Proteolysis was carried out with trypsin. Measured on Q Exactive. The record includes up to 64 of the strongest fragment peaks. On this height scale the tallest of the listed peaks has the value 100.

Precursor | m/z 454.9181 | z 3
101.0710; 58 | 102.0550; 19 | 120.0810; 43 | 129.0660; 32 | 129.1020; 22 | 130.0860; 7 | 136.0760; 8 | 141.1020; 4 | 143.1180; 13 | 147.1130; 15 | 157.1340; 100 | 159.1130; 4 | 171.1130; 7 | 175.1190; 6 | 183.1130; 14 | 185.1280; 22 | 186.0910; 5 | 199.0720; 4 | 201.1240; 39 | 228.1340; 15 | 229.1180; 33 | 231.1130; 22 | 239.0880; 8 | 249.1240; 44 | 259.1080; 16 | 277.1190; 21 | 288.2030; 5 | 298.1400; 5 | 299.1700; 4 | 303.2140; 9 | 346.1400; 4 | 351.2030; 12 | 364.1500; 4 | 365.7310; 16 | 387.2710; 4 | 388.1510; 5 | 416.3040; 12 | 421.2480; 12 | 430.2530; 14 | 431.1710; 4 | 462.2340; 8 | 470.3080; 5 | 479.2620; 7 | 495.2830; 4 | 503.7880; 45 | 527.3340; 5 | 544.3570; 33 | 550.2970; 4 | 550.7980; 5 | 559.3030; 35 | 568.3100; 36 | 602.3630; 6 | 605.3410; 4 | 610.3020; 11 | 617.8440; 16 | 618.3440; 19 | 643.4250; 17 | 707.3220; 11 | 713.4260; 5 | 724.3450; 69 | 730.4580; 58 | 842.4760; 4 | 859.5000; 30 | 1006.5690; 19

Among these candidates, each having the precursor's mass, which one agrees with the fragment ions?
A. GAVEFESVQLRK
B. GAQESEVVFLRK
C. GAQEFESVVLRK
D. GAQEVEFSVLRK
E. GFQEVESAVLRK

GAVEFESVQLRK, choice A. Matches among the b and y ions: 14 for A, 5 for B, 5 for C, 5 for D and 3 for E.

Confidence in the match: 99%
Explained peaks: 101.0710 a2, 102.0550 imm(E), 120.0810 imm(F), 129.0660 b2, 129.1020 y1-H2O, 130.0860 y1-NH3, 143.1180 int AV-CO, 147.1130 y1, 171.1130 int AV, 201.1240 int VE-CO, 228.1340 b3, 229.1180 int VE, 249.1240 int EF-CO, 259.1080 int EF-H2O, 277.1190 int EF, 303.2140 y2, 346.1400 int FES-H2O, 364.1500 int FES, 365.7310 y6++, 421.2480 y7-H2O++, 430.2530 y7++, 503.7880 y8++, 527.3340 y4-NH3, 544.3570 y4, 559.3030 y9-H2O++, 568.3100 y9++, 617.8440 y10++, 618.3440 y10++ iso1, 643.4250 y5, 713.4260 y6-NH3, 730.4580 y6, 842.4760 y7-NH3, 859.5000 y7, 1006.5690 y8